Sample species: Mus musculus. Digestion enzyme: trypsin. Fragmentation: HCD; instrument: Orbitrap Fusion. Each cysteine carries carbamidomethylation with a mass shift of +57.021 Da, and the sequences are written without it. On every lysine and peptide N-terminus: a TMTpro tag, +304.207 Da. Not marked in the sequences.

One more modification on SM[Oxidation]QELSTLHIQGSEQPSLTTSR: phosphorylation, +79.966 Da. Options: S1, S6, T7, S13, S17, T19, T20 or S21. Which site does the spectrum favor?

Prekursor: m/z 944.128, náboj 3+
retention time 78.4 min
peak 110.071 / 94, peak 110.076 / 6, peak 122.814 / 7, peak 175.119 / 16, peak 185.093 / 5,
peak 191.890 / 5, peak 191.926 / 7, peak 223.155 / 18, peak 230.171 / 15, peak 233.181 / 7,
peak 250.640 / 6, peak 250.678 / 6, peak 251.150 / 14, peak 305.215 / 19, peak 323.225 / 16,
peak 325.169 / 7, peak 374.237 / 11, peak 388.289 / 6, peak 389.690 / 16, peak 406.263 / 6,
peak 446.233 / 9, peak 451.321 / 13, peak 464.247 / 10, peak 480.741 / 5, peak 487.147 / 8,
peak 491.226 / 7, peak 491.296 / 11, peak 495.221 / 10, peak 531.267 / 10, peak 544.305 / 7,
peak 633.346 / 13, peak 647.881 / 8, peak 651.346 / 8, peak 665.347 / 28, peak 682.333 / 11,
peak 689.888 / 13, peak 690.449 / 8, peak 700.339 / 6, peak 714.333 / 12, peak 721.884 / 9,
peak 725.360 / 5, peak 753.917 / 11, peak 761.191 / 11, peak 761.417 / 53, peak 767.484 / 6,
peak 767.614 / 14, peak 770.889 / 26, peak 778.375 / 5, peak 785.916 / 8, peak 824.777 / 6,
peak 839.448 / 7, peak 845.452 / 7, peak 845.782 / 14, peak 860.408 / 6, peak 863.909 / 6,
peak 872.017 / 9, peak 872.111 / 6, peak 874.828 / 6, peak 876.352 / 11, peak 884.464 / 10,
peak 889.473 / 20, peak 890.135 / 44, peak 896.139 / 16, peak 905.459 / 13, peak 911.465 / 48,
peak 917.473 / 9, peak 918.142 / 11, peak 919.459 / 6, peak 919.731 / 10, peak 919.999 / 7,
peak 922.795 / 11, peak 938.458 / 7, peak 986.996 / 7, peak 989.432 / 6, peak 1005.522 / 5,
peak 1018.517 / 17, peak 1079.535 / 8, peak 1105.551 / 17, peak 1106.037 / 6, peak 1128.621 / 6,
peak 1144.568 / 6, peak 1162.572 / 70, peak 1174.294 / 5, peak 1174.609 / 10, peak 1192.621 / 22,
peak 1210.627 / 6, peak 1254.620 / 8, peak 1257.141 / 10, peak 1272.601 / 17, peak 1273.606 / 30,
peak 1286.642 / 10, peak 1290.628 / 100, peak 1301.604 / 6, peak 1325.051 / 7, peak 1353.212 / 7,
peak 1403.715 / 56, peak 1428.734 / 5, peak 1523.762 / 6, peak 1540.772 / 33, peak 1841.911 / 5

The modification is assigned to S1: S[Phospho]M[Oxidation]QELSTLHIQGSEQPSLTTSR. The fragment evidence, b(4) at 876.352 and b(5) at 989.432, agrees with S1 but not with S6. The evidence from b(4) at 876.352 and b(5) at 989.432 fits S1 and not T7. There is a fit between y(11) at 1162.572, y(12) at 1290.628 and y(13) at 1403.715 and S1, and none between y(11) at 1162.572, y(12) at 1290.628 and y(13) at 1403.715 and S13.

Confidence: 0.99
Labelled peaks: 175.119 y(1); 464.247 y(4); 761.417 y(7); 889.473 y(8); 1018.517 y(9); 1105.551 y(10); 1162.572 y(11); 1290.628 y(12); 1403.715 y(13); 1540.772 y(14); 876.352 b(4); 989.432 b(5); 714.333 b(9)++; 446.233 y(4)-H2O; 1144.568 y(11)-H2O; 1273.606 y(12)-NH3; 778.375 b(4)-H3PO4; 1079.535 b(7)-H3PO4; 1192.621 b(8)-H3PO4; 665.347 b(9)-H3PO4++; 721.884 b(10)-H3PO4++; 785.916 b(11)-H3PO4++; 911.465 precursor-H3PO4+++; 922.795 precursor-CH4SO+++; 938.458 precursor-NH3+++; 185.093 int PS; 223.155 int LH-CO; 251.150 int LH; 110.071 H immonium; 305.215 tag ion